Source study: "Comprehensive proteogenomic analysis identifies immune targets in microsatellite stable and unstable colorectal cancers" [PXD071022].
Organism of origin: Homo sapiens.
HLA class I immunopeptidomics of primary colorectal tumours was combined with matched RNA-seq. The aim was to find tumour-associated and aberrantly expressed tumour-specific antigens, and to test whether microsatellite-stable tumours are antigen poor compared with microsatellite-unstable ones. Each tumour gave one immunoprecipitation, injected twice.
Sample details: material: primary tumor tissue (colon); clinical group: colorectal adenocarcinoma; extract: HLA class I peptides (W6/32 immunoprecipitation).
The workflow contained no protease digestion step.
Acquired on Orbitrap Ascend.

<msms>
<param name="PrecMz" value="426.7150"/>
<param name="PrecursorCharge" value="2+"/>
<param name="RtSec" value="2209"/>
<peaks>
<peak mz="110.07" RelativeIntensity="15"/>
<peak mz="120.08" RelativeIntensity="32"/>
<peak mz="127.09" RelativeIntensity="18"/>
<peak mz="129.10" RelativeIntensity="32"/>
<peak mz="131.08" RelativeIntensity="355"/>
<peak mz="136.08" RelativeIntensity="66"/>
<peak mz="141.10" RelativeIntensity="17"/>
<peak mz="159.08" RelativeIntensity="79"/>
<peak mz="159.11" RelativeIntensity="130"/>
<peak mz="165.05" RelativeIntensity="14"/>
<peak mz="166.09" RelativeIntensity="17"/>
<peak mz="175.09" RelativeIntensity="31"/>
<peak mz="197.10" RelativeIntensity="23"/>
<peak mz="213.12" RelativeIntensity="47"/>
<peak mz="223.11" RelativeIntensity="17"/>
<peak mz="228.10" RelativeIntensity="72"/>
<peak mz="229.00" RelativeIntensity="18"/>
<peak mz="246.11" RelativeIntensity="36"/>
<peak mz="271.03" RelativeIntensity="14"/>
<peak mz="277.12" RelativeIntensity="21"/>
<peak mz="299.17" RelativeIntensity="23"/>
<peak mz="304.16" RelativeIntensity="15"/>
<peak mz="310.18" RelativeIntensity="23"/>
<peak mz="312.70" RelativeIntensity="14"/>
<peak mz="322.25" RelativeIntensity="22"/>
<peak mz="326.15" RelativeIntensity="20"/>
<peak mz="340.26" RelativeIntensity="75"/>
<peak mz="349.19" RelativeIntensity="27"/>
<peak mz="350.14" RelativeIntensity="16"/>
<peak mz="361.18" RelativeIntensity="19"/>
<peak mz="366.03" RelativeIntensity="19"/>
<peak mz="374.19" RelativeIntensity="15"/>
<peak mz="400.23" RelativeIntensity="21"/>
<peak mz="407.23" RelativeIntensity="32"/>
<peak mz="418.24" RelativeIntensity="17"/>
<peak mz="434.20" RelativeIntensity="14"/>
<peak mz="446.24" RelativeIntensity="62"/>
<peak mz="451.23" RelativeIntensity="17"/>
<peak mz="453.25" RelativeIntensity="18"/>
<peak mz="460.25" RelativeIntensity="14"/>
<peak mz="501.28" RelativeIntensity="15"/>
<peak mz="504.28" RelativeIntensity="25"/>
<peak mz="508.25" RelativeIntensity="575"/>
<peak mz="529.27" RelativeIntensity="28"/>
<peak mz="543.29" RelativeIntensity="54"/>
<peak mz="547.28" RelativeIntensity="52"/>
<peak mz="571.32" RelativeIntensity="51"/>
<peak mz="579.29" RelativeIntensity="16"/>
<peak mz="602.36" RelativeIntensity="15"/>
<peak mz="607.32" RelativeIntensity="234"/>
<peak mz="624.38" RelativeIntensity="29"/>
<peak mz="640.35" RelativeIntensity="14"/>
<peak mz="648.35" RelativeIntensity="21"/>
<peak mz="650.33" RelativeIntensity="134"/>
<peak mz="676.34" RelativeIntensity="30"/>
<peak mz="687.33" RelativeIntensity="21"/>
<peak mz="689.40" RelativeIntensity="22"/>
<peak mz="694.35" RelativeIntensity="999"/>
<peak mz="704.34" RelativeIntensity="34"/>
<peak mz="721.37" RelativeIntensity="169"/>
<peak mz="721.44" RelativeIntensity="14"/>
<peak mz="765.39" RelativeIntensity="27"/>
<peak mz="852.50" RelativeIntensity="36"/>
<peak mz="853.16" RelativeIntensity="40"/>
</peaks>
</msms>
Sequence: SASVGREF - near certain
Calculated monoisotopic mass: 851.4137 Da; Error: +2.0 ppm; Cleavages seen: 6 of 7; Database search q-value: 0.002; Order not shown by the fragments: R6-E7
Assignments: {"y1": 166.09, "y3": 451.23, "y4": 508.25, "y5": 607.32, "y5^2": 304.16, "y6": 694.35, "y7": 765.39, "b2": 159.08, "b3": 246.11, "y2-H2O": 277.12, "y3-NH3": 434.20, "y6-H2O": 676.34, "y7-H2O^2": 374.19, "b3-H2O": 228.10, "a2": 131.08, "internal-SVGR": 400.23, "F immonium": 120.08}